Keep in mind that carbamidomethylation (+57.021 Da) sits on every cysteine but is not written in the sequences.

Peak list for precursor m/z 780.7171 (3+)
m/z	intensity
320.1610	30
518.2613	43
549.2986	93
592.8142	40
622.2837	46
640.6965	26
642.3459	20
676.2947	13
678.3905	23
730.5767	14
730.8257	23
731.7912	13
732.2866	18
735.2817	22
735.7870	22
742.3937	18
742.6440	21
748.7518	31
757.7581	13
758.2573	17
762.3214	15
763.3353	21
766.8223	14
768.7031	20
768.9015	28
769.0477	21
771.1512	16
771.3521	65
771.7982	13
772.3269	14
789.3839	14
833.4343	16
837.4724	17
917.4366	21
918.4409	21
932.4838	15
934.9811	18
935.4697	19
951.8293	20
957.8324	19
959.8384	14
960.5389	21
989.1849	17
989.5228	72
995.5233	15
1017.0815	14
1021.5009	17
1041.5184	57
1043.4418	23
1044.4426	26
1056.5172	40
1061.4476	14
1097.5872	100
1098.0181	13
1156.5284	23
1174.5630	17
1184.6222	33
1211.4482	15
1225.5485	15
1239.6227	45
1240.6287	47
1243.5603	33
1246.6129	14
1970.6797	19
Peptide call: LDAGDGFQGAE[-18.0106]ISPYYDSLLVK
ID confidence: very low
Competing matches: nothing close
Measured neutral mass: 2339.129 Da
Annotation:
| m/z | ion |
|---|---|
| 837.4724 | y7 |
| 1097.5872 | y9 |
| 549.2986 | y9^2 |
| 1184.6222 | y10 |
| 592.8142 | y10^2 |
| 768.9015 | y14^2 |
| 934.9811 | y17^2 |
| 1056.5172 | y20^2 |
| 676.2947 | b7 |
| 1043.4418 | b11 |
| 1156.5284 | b12 |
| 1243.5603 | b13 |
| 1225.5485 | b13-H2O |
| 1044.4426 | b11+i |

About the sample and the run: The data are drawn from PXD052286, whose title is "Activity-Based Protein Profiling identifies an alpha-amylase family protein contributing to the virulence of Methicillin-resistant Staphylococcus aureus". Source organism: Staphylococcus aureus. Recorded for this sample: strain: USA300 JE2; material: cells; medium: tryptic soy agar with 100 mM MgCl2; time: 24 h growth; extract: streptavidin enrichment of probe-labelled proteins. Cleaved with trypsin. MS instrument: LTQ Orbitrap | fragmentation: CID.